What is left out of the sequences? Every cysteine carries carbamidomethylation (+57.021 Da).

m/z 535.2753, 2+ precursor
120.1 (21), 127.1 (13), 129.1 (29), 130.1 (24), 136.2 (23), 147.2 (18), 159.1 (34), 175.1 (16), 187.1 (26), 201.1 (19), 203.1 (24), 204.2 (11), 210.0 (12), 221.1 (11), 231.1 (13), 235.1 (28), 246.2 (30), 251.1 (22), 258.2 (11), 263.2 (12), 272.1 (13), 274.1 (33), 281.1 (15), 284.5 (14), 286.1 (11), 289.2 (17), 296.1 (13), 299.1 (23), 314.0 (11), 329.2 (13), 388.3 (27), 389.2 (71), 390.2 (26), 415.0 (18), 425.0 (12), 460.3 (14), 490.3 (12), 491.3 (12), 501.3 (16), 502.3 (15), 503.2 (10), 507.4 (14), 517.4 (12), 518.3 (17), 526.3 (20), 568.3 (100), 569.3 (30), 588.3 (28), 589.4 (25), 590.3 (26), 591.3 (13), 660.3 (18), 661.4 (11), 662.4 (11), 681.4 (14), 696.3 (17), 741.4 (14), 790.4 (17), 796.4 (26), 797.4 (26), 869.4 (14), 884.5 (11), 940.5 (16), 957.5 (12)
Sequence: SWDLPAAPGR [99%]
Elemental formula: C48H72N14O14 | Theoretical neutral mass: 1068.5352 Da | Mass error: +0.8 ppm | Intensity explained: 33% | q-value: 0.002 | Species: Homo sapiens | Precursor neutral mass: 1068.536 Da
Matched peaks:
568.3: y6
389.2: b3
159.1: Imm-W
274.1: b2
246.2: a2
569.3: y6 M+1
796.4: y8
390.2: b3 M+1
526.3: p-H2O^2
175.1: y1
741.4: b7
681.4: y7
329.2: y3

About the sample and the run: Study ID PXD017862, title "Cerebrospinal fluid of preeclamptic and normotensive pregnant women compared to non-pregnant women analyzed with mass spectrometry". Organism of origin: Homo sapiens. The study asks whether pregnancy-related proteins in cerebrospinal fluid are associated with preeclampsia. CSF collected at spinal anesthesia from preeclamptic women, normotensive pregnant women and non-pregnant women was compared by label-free proteomics. Conditions of this sample: material: cerebrospinal fluid. Proteolytic enzyme: trypsin. MS instrument: Orbitrap Fusion Lumos | fragmentation: HCD. Fragment m/z values are accurate only to about 0.5.